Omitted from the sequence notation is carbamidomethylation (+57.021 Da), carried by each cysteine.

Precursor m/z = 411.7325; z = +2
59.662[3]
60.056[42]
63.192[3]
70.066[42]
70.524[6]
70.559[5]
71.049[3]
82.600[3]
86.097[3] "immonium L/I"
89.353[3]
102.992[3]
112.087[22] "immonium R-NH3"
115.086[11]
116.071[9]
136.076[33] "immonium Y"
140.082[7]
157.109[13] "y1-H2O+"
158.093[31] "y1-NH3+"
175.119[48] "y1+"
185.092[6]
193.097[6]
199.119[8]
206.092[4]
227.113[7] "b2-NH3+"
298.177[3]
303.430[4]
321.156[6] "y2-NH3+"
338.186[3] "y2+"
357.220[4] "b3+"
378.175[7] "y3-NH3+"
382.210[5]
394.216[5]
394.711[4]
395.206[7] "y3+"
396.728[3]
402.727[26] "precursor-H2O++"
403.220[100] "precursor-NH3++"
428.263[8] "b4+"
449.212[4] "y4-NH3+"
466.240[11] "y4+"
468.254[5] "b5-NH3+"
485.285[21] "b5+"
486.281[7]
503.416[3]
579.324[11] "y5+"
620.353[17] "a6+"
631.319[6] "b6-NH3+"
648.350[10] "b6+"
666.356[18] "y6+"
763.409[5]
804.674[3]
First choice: RSIAGYR
ID confidence: 99%
Monoisotopic mass: 821.4508 Da | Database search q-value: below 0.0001 | Protein match: Transporter (BATR1942_10315, A0ABM5LYM9) | Precursor neutral mass: 821.450 Da

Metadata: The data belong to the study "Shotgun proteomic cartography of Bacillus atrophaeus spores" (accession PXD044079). organism=Bacillus atrophaeus ATCC 9372. The sample: strain: ATCC 9372; material: spores; extract: SDS-PAGE single band, trypsin digest. The protein sample was treated with trypsin for digestion. Analysis was carried out on Q Exactive HF.